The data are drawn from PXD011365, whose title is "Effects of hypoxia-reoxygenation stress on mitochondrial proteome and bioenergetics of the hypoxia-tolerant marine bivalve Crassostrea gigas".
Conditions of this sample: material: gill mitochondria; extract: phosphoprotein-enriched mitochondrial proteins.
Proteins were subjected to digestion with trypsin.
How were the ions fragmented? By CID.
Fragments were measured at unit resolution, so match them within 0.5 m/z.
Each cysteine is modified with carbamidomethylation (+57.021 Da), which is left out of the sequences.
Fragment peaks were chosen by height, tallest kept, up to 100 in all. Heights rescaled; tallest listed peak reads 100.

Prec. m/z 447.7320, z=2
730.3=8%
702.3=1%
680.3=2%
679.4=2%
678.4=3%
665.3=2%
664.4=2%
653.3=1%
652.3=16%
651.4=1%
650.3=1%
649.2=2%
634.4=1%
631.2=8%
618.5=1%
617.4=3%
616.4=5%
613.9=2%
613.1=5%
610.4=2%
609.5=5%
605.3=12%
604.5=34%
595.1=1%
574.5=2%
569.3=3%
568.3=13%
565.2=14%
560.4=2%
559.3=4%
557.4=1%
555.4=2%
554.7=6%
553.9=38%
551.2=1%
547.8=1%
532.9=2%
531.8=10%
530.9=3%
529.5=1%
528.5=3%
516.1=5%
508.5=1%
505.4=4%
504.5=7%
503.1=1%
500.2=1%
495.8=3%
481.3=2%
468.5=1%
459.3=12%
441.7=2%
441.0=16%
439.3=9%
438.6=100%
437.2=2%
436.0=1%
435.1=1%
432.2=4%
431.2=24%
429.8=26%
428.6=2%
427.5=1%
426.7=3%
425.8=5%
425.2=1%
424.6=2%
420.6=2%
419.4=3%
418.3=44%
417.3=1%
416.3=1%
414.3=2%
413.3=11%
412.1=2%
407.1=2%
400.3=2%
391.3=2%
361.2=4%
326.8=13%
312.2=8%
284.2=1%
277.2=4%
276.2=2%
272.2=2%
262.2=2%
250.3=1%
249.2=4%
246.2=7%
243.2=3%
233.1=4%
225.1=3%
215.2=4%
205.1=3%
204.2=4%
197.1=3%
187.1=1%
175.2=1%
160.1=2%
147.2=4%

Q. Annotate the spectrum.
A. 147.2 -> y1; 215.2 -> a2; 225.1 -> b2-H2O; 243.2 -> b2; 246.2 -> y2; 312.2 -> b3-H2O; 326.8 -> y6^2; 361.2 -> y3; 418.3 -> y4; 419.4 -> y4+i; 438.6 -> p-H2O^2; 459.3 -> b4-H2O; 565.2 -> y5; 631.2 -> b6-H2O; 649.2 -> b6; 650.3 -> b6+i; 652.3 -> y6; 653.3 -> y6+i; 730.3 -> b7-H2O

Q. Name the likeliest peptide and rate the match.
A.
* ELSFGDVK - very strong